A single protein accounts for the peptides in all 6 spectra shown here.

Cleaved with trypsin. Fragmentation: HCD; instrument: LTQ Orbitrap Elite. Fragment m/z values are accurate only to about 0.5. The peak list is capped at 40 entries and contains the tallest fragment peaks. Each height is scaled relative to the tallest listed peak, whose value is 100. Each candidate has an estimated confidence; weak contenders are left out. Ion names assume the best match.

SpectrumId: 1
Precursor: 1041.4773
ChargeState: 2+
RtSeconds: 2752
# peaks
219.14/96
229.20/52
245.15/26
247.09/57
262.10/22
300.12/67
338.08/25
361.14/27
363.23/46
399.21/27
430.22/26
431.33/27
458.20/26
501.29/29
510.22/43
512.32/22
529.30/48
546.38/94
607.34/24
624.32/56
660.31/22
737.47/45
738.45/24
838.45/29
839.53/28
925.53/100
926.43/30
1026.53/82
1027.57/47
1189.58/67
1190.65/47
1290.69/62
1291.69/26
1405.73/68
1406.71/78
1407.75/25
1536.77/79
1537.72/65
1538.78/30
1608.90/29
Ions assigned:
m/z 262.10: y2 +DK
m/z 363.23: y3 +T
m/z 510.22: y4 +F
m/z 624.32: y5 +N
m/z 737.47: y6 +L
m/z 838.45: y7 +T
m/z 925.53: y8 +S
m/z 1026.53: y9 +T
m/z 1189.58: y10 +Y
m/z 1290.69: y11 +T
m/z 1405.73: y12 +D
m/z 1536.77: y13 +M
m/z 247.09: b2 +FV
m/z 361.14: b3 +N
m/z 546.38: b5 +NA
m/z 245.15: y2-NH3
m/z 607.34: y5-NH3
m/z 229.20: b2-H2O
m/z 458.20: b4-NH3
m/z 529.30: b5-NH3
m/z 660.31: b6-NH3
m/z 219.14: a2
m/z 738.45: y6 13C
m/z 926.43: y8 13C
m/z 1027.57: y9 13C
m/z 1190.65: y10 13C
m/z 1291.69: y11 13C
m/z 1537.72: y13 13C
Candidate: FVNNAMDTYTSTLNFTDK
Probability: 99%
Not ruled out: none close

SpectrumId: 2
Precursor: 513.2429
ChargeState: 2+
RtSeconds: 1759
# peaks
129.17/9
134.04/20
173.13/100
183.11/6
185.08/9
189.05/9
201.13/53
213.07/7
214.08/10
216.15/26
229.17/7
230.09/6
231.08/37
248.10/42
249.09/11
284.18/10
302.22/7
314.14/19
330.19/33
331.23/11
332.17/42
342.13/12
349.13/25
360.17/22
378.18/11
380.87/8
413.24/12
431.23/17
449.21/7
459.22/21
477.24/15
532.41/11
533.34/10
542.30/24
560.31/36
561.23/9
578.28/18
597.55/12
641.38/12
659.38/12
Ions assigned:
m/z 134.04: y1 +D
m/z 248.10: y2 +N
m/z 349.13: y3 +T
m/z 201.13: b2 +TV
m/z 330.19: b3 +E
m/z 477.24: b4 +F
m/z 578.28: b5 +T
m/z 231.08: y2-NH3
m/z 431.23: y4-NH3
m/z 183.11: b2-H2O
m/z 459.22: b4-H2O
m/z 560.31: b5-H2O
m/z 659.38: b6-H2O
m/z 173.13: a2
m/z 302.22: a3
m/z 449.21: a4
m/z 561.23: b5-H2O 13C
Candidate: TVEFTVTND
Probability: 99%
Not ruled out: none close

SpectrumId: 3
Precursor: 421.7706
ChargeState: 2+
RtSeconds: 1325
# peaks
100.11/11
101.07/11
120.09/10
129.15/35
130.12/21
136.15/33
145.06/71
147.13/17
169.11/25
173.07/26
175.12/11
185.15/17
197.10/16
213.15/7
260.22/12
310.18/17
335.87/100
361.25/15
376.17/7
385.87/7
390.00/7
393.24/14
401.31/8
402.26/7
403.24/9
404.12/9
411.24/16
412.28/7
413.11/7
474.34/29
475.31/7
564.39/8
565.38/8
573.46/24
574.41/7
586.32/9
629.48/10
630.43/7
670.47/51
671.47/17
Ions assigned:
m/z 147.13: y1 +K
m/z 260.22: y2 +L
m/z 361.25: y3 +T
m/z 474.34: y4 +L
m/z 573.46: y5 +V
m/z 670.47: y6 +P
m/z 335.87: y6++
m/z 173.07: b2 +TA
m/z 129.15: y1-H2O
m/z 565.38: b6-H2O
m/z 145.06: a2
m/z 475.31: y4 13C
m/z 574.41: y5 13C
m/z 671.47: y6 13C
Candidate: TAPVLTLK
Probability: 99%
Not ruled out: none close

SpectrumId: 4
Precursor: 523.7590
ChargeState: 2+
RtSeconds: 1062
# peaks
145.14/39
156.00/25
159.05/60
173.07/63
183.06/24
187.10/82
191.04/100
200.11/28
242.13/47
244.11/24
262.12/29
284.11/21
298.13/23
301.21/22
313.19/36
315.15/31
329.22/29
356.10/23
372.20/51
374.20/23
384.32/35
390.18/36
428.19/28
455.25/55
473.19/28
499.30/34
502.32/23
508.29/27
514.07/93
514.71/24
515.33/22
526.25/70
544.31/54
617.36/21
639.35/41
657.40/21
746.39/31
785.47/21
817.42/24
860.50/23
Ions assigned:
m/z 191.04: y2 +DG
m/z 262.12: y3 +A
m/z 390.18: y4 +Q
m/z 817.42: y9
m/z 173.07: b2 +AT
m/z 374.20: b5 +GGS
m/z 473.19: b6 +V
m/z 544.31: b7 +A
m/z 657.40: b8 +L
m/z 785.47: b9 +Q
m/z 244.11: y3-H2O
m/z 356.10: b5-H2O
m/z 455.25: b6-H2O
m/z 526.25: b7-H2O
m/z 639.35: b8-H2O
m/z 145.14: a2
m/z 514.71: parent-H2O++
Candidate: ATGGSVALQADG
Probability: 99%
Not ruled out: none close

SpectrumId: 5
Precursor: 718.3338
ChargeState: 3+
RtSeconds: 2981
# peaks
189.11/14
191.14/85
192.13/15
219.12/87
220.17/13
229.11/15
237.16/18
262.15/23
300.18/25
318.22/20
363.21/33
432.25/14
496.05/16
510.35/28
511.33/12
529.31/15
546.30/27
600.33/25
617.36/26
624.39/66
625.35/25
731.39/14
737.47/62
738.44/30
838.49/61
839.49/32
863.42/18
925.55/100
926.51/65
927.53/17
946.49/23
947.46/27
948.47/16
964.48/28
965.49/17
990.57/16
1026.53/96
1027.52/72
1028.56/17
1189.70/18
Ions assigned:
m/z 262.15: y2 +DK
m/z 363.21: y3 +T
m/z 510.35: y4 +F
m/z 624.39: y5 +N
m/z 737.47: y6 +L
m/z 838.49: y7 +T
m/z 925.55: y8 +S
m/z 1026.53: y9 +T
m/z 1189.70: y10 +Y
m/z 219.12: b2 +AF
m/z 318.22: b3 +V
m/z 432.25: b4 +N
m/z 546.30: b5 +N
m/z 617.36: b6 +A
m/z 863.42: b8 +MD
m/z 964.48: b9 +T
m/z 300.18: b3-H2O
m/z 529.31: b5-NH3
m/z 600.33: b6-NH3
m/z 731.39: b7-NH3
m/z 947.46: b9-NH3
m/z 191.14: a2
m/z 946.49: b17++ or b9-H2O
m/z 511.33: y4 13C
m/z 625.35: y5 13C
m/z 738.44: y6 13C
m/z 839.49: y7 13C
m/z 926.51: y8 13C
m/z 948.47: b9-NH3 13C
m/z 965.49: b9 13C
m/z 1027.52: y9 13C
Candidate: AFVNNAMDTYTSTLNFTDK
Probability: 99%
Not ruled out: none close

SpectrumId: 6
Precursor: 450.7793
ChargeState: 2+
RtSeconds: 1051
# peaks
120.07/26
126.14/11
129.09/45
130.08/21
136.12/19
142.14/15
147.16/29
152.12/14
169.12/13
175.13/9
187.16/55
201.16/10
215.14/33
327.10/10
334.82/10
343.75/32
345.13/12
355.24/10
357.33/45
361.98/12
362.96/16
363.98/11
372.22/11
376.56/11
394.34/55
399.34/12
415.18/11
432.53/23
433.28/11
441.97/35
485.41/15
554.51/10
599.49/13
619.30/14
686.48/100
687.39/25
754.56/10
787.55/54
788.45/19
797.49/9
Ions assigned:
m/z 147.16: y1 +K
m/z 357.33: y3 +PL
m/z 485.41: y4 +K
m/z 599.49: y5 +N
m/z 686.48: y6 +S
m/z 343.75: y6++
m/z 787.55: y7 +T
m/z 394.34: y7++
m/z 215.14: b2 +LT
m/z 754.56: b7
m/z 129.09: y1-H2O
m/z 399.34: b4-NH3
m/z 187.16: a2
m/z 441.97: parent-H2O++
m/z 687.39: y6 13C
m/z 788.45: y7 13C
Candidate: LTSNKPLK
Probability: 99%
Not ruled out: none close

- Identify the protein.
  SLH domain-containing protein (Ccel_3398, B8I1Q1, Ruminiclostridium cellulolyticum).

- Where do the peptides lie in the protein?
  ATGGSVALQADG (270-281), TVEFTVTND (414-422), TAPVLTLK (424-431), LTSNKPLK (440-447), AFVNNAMDTYTSTLNFTDK (628-646), FVNNAMDTYTSTLNFTDK (629-646).

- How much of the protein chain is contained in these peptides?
  Covered: 56 of 974 residues = 6%.